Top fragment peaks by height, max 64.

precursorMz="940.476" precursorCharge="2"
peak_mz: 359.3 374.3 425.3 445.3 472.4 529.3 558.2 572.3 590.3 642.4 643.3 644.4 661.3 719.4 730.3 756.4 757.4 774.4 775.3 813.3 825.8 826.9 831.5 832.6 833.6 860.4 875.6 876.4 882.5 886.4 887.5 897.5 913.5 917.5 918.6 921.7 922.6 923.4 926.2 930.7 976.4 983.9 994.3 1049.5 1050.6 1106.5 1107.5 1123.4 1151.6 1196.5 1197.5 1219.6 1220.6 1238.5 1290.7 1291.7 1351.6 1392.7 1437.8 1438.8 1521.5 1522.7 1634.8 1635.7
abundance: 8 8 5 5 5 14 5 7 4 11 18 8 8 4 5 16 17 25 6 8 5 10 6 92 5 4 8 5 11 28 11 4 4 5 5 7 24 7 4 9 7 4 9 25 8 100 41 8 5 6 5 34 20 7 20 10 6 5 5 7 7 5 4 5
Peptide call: ESPEFALGYEDLGIIAR - 0.99
Mods: none; Calculated monoisotopic mass: 1878.9363 Da; Intensity explained: 77%; Cleavages seen: 13 of 16; Order not fixed by the main ion series: E1-S2, P3-E4, A16-R17
Peak annotations: 359.3: y3, 425.3: b4-H2O, 472.4: y4, 529.3: y5, 572.3: b5-H2O, 590.3: b5, 642.4: y6, 643.3: b6-H2O, 644.4: b6-H2O isotope, 661.3: b6, 719.4: y13++, 756.4: b7-H2O, 757.4: y7, 774.4: b7, 775.3: b7 isotope, 813.3: b8-H2O, 831.5: b8, 832.6: y15++, 886.4: y8, 887.5: y8 isotope, 976.4: b9-H2O, 994.3: b9, 1049.5: y9, 1050.6: y9 isotope, 1106.5: y10, 1107.5: y10 isotope, 1123.4: b10, 1219.6: y11, 1220.6: y11 isotope, 1238.5: b11, 1290.7: y12, 1291.7: y12 isotope, 1351.6: b12, 1437.8: y13, 1521.5: b14, 1634.8: b15

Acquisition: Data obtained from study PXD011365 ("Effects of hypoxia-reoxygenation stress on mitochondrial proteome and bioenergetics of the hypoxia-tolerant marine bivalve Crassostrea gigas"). The sample originates from Magallana gigas. The sample: material: gill mitochondria; extract: phosphoprotein-enriched mitochondrial proteins. Protease used: trypsin. The technique used to fragment the peptides was CID. Fragment m/z values are accurate only to about 0.5.